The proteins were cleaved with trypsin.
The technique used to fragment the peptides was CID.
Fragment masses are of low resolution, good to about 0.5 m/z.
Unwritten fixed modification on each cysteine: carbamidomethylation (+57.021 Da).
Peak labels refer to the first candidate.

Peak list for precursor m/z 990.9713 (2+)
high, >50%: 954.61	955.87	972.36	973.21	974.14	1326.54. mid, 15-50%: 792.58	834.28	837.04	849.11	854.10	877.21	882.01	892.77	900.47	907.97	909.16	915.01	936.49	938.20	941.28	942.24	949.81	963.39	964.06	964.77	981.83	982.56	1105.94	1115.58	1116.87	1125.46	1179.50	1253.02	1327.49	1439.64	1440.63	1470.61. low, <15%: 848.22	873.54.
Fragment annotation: 834.28 (y8), 1125.46 (y10 +MC), 1326.54 (y12 +SN), 1439.64 (y13 +I), 981.83 (p-H2O++), 1327.49 (y12 13C), 1440.63 (y13 13C)
Suggested sequence: VNSQLISNMCTDALSAEK (good)
Modified residues: only the fixed ones
Formula: C80H137N23O31S2
Mass error: -0.6 ppm
Stretches of unproven order: V1-L5, S7-N8, M9-C10, T11-K18